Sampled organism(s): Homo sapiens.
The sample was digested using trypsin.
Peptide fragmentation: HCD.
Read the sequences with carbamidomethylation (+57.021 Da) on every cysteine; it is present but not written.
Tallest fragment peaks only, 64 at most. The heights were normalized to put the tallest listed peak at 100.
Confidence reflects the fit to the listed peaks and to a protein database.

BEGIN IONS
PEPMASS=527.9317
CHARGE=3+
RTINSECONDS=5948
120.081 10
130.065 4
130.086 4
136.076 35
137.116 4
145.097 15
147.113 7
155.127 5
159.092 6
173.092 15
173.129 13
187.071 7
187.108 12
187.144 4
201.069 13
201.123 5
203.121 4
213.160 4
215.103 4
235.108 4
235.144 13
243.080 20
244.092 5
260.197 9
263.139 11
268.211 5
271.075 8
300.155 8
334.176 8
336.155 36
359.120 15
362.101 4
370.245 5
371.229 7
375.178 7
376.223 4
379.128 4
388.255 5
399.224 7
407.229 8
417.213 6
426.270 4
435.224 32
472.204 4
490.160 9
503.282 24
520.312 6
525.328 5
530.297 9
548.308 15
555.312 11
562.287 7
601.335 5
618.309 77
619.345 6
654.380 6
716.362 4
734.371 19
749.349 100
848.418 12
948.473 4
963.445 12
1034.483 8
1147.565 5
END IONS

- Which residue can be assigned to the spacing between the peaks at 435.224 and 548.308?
  The step is 113.084; leucine or isoleucine (L/I) has residue mass 113.084 and matches it.

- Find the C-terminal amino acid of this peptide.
  Lysine, K.

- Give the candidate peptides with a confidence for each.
    TAYVLADVMDDQLK [99%]

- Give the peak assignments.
  147.113 -> y_1, 260.197 -> y_2, 388.255 -> y_3, 503.282 -> y_4, 618.309 -> y_5, 749.349 -> y_6, 375.178 -> y_6++, 848.418 -> y_7, 963.445 -> y_8, 1034.483 -> y_9, 1147.565 -> y_10, 173.092 -> b_2, 336.155 -> b_3, 435.224 -> b_4, 548.308 -> b_5, 619.345 -> b_6, 734.371 -> b_7, 130.086 -> y_1-NH3, 370.245 -> y_3-H2O, 371.229 -> y_3-NH3, 417.213 -> b_4-H2O, 530.297 -> b_5-H2O, 601.335 -> b_6-H2O, 716.362 -> b_7-H2O, 145.097 -> a_2, 407.229 -> a_4, 520.312 -> a_5, 187.071 -> internal AD, 187.108 -> internal DV-CO, 213.160 -> internal VL, 215.103 -> internal DV, 235.108 -> internal AY, 235.144 -> internal YV-CO, 244.092 -> internal DQ, 263.139 -> internal YV, 300.155 -> internal LAD, 334.176 -> internal AYV, 359.120 -> internal DDQ, 362.101 -> internal MDD, 376.223 -> internal YVL, 399.224 -> internal VLAD, 472.204 -> internal DDQL, 490.160 -> internal MDDQ, 136.076 -> imm(Y)

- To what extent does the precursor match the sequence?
  Theory gives m/z 527.9325; the error is then -1.5 ppm.

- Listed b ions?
  b2, b3, b4, b5, b6 and b7.

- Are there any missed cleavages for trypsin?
  No.

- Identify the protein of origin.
  Protein virilizer homolog (VIRMA, Q69YN4), residues 1516 to 1529.